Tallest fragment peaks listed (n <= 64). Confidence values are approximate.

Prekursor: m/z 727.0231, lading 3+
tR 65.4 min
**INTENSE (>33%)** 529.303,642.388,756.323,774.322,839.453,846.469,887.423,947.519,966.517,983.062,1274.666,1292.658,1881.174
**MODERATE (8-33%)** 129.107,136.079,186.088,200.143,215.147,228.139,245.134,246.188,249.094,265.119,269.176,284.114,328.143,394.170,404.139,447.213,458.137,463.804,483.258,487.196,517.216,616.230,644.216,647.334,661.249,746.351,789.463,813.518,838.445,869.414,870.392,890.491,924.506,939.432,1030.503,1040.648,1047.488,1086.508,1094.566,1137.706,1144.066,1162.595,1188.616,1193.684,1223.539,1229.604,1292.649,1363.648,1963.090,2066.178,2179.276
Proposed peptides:
* QEC[Carbamidomethyl]GWLLPTM[Oxidation]TGFLPADVK, confident
PTMs: carbamidomethylation on C3 and oxidation on M10; Elemental formula: C98H151N23O29S2; Share of listed intensity explained: 45%; Bond coverage: 10 of 18; Precursor neutral mass: 2178.047 Da
Labelled peaks: {"y(2)": 246.188, "internal-TM[Oxidation]": 249.094, "internal-C[Carbamidomethyl]GW": 404.139, "b(4)-NH3": 458.137, "y(5)": 529.303, "y(6)": 642.388, "b(5)-NH3": 644.216, "b(5)": 661.249, "b(6)-H2O": 756.323, "b(6)": 774.322, "y(7)": 789.463, "y(8)": 846.469, "b(7)-H2O": 869.414, "b(7)-NH3": 870.392, "b(7)": 887.423, "y(9)": 947.519, "y(10)": 1094.566, "y(12)-H2O": 1274.666, "y(12)": 1292.658}

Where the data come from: Proteolysis: trypsin.